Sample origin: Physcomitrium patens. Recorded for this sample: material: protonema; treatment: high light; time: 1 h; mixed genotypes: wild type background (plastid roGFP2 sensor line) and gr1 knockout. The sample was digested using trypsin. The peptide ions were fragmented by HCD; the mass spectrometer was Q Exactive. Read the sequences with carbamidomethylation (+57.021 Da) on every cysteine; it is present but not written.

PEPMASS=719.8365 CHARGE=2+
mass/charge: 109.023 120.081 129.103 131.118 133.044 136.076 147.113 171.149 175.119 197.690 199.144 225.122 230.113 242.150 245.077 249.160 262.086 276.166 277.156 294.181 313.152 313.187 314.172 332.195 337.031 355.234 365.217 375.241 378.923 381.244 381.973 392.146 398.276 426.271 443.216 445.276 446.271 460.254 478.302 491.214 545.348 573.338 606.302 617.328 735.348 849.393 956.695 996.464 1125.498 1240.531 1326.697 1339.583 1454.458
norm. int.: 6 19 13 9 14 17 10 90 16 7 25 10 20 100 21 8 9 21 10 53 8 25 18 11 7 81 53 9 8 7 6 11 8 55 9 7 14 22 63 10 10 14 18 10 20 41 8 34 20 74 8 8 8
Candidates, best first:
#1 VVDEFNECAVTR (confidence 0.99)
PTMs: only the fixed ones
Formula: C60H95N17O22S
Calculated mass: 1437.6558 Da
Mass error: +1.8 ppm
Protein: VDE lipocalin domain-containing protein (LOC112279974, A0A2K1KUF6)
Residues: 205-216
Precursor neutral mass: 1437.658 Da
Fragment matches:
175.119: y1
276.166: y2
375.241: y3
446.271: y4
606.302: y5
735.348: y6
849.393: y7
996.464: y8
1125.498: y9
1240.531: y10
1339.583: y11
199.144: b2
314.172: b3
443.216: b4
171.149: a2
392.146: int(DEF)
491.214: int(VDEF)
120.081: imm(F)
133.044: imm(C(cam))